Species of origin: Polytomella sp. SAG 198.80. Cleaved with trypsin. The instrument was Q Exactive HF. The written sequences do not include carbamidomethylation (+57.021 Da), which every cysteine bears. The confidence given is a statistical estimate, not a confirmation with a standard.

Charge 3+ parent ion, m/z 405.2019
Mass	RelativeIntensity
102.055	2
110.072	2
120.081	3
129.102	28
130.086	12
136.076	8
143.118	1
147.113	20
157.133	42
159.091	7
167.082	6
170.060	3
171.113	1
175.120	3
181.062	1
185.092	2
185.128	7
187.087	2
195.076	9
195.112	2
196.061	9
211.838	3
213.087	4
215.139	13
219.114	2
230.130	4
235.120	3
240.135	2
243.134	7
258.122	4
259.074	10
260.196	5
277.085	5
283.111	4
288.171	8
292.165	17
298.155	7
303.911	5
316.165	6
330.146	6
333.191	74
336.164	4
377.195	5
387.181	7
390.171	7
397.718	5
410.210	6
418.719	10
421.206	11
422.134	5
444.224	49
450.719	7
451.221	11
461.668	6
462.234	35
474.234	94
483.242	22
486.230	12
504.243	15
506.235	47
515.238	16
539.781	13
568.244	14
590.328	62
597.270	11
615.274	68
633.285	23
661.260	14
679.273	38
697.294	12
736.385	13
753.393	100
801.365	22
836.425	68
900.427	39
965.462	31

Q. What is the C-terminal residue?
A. K = lysine.

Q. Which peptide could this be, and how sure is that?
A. ALEM(ox)YKEWK
Match probability: 99%

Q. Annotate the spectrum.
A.
immonium E	102.055
y1-H2O	129.102
y1-NH3	130.086
immonium Y	136.076
y1	147.113
a2	157.133
immonium W	159.091
b2	185.128
int(LE-CO)	215.139
int(LE)	243.134
int(EM(ox)-H2O)	259.074
int(EM(ox))	277.085
int(YK)	292.165
y2-NH3	316.165
y2	333.191
y5 2+	377.195
int(LEM(ox))	390.171
y6-CH4SO 2+	418.719
int(YKE)	421.206
y3-H2O	444.224
y6 2+	450.719
y3	462.234
y7-CH4SO 2+	483.242
y7-H2O 2+	506.235
y7 2+	515.238
int(EM(ox)YK)	568.244
y4	590.328
y5	753.393
y6-CH4SO	836.425
y6	900.427

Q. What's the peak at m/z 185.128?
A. mz=185.128; ion=b2; description=the first 2 residues (AL), charge 1+